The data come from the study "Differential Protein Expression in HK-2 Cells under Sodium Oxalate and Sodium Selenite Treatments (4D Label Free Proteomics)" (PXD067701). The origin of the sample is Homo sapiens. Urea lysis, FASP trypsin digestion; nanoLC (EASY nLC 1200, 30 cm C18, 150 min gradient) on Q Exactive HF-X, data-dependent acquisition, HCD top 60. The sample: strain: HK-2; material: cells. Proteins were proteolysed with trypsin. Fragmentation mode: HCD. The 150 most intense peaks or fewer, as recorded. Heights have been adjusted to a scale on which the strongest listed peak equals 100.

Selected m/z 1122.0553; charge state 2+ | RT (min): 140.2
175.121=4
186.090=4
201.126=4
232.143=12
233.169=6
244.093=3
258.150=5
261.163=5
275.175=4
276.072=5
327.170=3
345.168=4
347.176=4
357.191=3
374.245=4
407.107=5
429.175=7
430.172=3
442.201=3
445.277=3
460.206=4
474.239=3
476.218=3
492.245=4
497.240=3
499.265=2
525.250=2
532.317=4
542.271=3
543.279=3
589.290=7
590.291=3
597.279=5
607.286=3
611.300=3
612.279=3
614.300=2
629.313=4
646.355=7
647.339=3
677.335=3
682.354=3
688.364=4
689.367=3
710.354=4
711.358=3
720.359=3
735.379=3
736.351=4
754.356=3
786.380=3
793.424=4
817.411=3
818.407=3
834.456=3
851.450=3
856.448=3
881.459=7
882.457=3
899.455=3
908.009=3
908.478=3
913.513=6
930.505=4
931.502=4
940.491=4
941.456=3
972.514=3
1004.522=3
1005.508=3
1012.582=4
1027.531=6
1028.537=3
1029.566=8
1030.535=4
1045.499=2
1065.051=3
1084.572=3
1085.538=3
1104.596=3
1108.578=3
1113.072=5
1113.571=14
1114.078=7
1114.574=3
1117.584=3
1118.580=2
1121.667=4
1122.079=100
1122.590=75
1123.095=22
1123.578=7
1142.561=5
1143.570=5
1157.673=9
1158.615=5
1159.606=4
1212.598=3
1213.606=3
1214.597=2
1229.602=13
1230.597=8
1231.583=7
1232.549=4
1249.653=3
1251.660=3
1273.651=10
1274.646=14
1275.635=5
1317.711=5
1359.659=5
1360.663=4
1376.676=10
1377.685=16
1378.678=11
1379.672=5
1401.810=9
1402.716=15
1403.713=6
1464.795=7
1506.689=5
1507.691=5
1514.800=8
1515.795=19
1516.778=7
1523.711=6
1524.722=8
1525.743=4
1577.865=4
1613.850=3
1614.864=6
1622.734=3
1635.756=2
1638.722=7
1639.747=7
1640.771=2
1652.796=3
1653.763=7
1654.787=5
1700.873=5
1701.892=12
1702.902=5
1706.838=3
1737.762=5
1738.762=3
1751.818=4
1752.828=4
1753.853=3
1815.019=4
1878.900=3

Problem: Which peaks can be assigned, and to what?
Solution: y2 275.18, y3 374.25, y4 445.28, y5 532.32, y6 646.36, y7 793.42, y8 940.49, y9 1027.53, y10 1142.56, y11 1229.60, y12 1376.68, y13 1523.71, y14 1638.72, y15 1751.82, b2 261.16, b5 492.25, b7 720.36, y2-17 258.15, y6-17 629.31, y12-17 1359.66, y13-17 1506.69, y17-17 1878.90, b5-18 474.24, a2 233.17, y9 13C 1028.54, y10 13C 1143.57, y11 13C 1230.60, y12-17 13C 1360.66, y12 13C 1377.69, y12 13C2 1378.68, y12 13C3 1379.67, y13-17 13C 1507.69, y13 13C 1524.72, y15 13C 1752.83

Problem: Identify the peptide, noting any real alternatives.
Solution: IFSGSLDFFSDSFFNSAVQK
Conf.: almost certain

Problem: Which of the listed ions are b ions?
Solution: b2, b5 and b7.

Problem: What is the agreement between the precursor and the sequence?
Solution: The error is +16.8 ppm, given a calculated m/z of 1122.0364.